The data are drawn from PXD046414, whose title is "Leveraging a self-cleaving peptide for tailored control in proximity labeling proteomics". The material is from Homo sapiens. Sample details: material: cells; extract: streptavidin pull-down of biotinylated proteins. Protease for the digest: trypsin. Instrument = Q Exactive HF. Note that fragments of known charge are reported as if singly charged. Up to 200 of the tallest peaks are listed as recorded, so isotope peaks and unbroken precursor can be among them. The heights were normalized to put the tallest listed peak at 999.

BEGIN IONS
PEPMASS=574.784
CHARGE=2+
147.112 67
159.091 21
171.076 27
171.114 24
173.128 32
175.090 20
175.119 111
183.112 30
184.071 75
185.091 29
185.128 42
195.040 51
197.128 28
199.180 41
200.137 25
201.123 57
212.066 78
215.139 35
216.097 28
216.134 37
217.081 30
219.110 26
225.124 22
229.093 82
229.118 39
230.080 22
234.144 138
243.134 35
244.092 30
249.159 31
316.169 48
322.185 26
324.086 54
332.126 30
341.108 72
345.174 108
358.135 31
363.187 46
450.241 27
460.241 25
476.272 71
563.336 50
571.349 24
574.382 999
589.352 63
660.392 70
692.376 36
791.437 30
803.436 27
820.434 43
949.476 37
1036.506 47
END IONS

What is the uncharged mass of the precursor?
Evaluating 2 × (m/z − 1.00728) gives 1147.553 Da.

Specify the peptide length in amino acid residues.
The peptide has 10 residues.

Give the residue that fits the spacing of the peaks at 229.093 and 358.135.
The spacing of 129.042 matches glutamate (E), whose residue mass is 129.043.

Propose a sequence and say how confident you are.
NNEMALLESK
Confidence: confident, 99%
Other contenders: none in contention

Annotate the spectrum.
{"234.144": "y2", "345.174": "y3-H2O", "229.093": "b2", "212.066": "b2-NH3", "341.108": "b3-NH3", "476.272": "y4", "660.392": "y6", "147.112": "y1", "589.352": "y5", "316.169": "internal MAL", "363.187": "y3", "185.128": "internal AL", "216.134": "y2-H2O", "215.139": "internal LE-CO", "243.134": "internal LE", "358.135": "b3", "332.126": "internal EMA", "244.092": "internal NE", "217.081": "internal ES", "791.437": "y7", "216.097": "internal NE-CO", "322.185": "y6-NH3 2+", "571.349": "y5-H2O", "225.124": "internal LE-H2O"}

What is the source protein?
Nuclear receptor-interacting protein 1 (NRIP1, P48552), residues 841 to 850.

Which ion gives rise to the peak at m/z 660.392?
m/z 660.392 is identified as y6, representing the last 6 residues (ALLESK), charge 1+.

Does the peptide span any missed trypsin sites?
No, none.

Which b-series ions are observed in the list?
b2 and b3.